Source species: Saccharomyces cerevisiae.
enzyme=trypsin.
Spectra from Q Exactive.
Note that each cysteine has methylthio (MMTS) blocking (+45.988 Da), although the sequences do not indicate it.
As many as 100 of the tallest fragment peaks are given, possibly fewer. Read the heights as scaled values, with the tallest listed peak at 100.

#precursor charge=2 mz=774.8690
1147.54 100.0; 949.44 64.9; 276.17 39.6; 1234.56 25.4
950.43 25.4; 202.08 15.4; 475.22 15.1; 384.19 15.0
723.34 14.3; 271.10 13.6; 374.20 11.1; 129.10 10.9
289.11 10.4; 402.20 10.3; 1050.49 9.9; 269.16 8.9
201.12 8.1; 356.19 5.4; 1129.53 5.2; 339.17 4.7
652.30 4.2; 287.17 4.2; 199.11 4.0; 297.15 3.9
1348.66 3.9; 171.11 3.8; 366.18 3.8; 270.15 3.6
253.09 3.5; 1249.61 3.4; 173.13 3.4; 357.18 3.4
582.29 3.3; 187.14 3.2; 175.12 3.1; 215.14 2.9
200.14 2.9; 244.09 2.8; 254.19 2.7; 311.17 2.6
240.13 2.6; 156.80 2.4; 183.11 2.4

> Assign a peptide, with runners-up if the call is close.
1) GGSLSPTPEAFNDTR | 0.99

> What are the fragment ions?
171.11 is int. PT-CO, 173.13 is int. SL-CO, 175.12 is y1, 183.11 is int. SL-H2O, 199.11 is int. PT, 201.12 is int. SL, 202.08 is b3, 276.17 is y2, 297.15 is b4-H2O, 374.20 is a5, 384.19 is b5-H2O, 402.20 is b5, 475.22 is y8++, 582.29 is b7-H2O, 652.30 is y5, 723.34 is y6, 949.44 is y8, 1050.49 is y9, 1129.53 is y10-H2O, 1147.54 is y10, 1234.56 is y11

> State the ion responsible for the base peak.
m/z 1147.54 is labelled y10, which refers to the last 10 residues (PTPEAFNDTR), charge 1+.

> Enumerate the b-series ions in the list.
b3 and b5.

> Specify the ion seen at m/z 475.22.
m/z 475.22 represents y8++, namely the last 8 residues (PEAFNDTR), charge 2+.

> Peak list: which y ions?
y1, y2, y5, y6, y8, y9, y10 and y11.